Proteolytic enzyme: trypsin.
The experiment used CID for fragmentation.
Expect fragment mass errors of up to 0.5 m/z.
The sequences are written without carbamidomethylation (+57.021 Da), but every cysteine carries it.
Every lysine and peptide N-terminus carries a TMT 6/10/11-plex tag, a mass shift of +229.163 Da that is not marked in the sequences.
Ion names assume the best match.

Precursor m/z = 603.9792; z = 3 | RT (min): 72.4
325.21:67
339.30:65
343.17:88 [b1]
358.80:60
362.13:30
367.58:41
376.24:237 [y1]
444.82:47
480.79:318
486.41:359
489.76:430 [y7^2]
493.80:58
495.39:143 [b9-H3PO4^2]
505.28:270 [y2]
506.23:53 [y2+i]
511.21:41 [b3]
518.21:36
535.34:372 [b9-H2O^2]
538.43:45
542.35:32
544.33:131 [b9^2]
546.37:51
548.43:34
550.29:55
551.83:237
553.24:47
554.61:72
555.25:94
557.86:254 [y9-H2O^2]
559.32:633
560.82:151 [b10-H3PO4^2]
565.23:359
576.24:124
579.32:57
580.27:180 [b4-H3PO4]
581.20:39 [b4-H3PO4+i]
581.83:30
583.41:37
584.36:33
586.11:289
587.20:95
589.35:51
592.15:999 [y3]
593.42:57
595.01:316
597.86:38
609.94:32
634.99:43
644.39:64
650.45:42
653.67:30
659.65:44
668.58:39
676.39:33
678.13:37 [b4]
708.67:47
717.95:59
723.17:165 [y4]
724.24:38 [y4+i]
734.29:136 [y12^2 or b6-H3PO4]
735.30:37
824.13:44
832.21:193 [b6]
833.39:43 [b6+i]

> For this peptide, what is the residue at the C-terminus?
Lysine [K].

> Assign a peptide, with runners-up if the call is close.
  LPAS(ph)PGPGTMSEK, very strong

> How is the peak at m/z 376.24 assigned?
m/z 376.24 = y1; the last residue (K), charge 1+.